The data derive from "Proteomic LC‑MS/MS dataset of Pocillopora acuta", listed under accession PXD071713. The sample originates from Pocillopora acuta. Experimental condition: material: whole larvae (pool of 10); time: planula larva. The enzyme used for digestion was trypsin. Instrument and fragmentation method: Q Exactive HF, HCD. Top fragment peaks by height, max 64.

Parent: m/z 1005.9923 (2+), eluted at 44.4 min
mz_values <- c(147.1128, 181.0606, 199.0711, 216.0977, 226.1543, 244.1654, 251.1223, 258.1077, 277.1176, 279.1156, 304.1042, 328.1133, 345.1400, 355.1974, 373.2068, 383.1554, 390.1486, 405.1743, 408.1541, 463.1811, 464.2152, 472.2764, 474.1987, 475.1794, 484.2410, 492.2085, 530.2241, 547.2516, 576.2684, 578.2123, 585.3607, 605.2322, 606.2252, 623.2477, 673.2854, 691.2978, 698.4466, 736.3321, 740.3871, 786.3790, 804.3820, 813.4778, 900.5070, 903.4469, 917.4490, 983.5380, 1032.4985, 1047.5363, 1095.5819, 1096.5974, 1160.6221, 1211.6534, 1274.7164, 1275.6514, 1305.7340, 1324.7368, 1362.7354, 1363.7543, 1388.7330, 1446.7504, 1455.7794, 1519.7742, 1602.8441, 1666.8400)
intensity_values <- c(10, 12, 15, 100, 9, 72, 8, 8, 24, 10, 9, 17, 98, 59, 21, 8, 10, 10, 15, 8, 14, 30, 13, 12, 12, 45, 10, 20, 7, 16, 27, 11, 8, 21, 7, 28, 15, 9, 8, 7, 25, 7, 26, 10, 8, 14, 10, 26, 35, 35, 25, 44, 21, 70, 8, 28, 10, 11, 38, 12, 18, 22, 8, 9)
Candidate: SFDNGGAGPIPYFSGIINGK
Confidence: 90%
Modifications: none
Monoisotopic mass: 2009.9847 Da
Precursor error: -7.3 ppm
Matched intensity: 6%
Observed mass: 2009.970 Da
Stretches of unproven order: S1-G6, P9-I10, P11-G19
Matched peaks: y1 (147.1128); b6 (578.2123); y10 (1095.5819); y12 (1305.7340); y13 (1362.7354)